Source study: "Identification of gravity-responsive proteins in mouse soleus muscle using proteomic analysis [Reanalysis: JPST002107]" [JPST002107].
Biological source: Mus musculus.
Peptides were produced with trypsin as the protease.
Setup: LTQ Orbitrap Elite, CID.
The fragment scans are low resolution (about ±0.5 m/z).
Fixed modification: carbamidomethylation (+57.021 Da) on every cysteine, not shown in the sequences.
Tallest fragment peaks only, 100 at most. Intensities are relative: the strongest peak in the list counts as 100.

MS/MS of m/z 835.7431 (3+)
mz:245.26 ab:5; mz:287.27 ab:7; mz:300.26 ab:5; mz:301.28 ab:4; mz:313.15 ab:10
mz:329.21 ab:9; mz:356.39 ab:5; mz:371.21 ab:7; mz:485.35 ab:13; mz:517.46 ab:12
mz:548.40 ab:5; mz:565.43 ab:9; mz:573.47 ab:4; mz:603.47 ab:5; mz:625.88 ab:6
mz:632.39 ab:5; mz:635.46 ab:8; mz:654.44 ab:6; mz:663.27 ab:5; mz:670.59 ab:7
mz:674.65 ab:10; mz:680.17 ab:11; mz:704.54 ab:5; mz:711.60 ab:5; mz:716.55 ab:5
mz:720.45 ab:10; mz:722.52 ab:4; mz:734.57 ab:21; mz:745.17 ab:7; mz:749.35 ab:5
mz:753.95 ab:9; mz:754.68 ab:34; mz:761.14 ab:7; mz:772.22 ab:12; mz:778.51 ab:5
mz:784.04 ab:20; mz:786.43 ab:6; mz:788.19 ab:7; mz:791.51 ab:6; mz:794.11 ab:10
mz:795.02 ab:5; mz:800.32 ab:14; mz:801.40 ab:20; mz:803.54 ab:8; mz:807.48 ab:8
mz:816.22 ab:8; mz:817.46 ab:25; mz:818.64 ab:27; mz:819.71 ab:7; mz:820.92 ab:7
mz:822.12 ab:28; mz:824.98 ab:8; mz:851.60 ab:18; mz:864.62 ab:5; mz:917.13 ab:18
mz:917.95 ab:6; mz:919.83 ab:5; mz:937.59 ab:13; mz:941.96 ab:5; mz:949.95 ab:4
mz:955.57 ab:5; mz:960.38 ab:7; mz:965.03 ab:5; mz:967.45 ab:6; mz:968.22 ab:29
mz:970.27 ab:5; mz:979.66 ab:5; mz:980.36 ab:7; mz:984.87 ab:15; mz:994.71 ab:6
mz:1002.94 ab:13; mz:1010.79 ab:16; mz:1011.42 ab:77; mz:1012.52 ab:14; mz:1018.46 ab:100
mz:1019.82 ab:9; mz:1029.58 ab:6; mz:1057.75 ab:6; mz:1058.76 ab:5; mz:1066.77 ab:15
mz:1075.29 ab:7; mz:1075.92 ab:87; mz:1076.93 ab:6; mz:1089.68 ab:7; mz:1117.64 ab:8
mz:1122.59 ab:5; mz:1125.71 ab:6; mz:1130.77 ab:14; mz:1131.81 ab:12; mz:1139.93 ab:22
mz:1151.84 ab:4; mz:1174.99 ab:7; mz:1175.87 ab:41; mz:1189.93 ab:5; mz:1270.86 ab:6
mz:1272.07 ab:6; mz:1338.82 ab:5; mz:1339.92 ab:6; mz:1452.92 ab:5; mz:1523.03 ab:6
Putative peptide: [+43.0058]-LAQESTMDVENDKQQLDEKLK
Est. probability: 0.85
Monoisotopic mass: 2504.2064 Da
Share of listed intensity explained: 38%
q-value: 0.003
Protein's organism: Mus musculus
Precursor neutral mass: 2504.207 Da
Residues whose order the peaks leave open: E10-L16, E18-K21
Marked peaks:
- y4, 517.46
- y5, 632.39
- y13++, 794.11
- y14++, 851.60
- y15++, 917.13
- y16++, 967.45
- y17++, 1011.42
- y17+++, 674.65
- y18++, 1075.92
- y19++, 1139.93
- y20+++, 784.04
- b3, 356.39
- b4, 485.35
- b9, 1018.46
- b16++, 937.59
- y19-H2O++, 1130.77
- b7-H2O, 786.43
- b10-H2O++ or y9++, 565.43
- y11++ or b12-H2O++, 680.17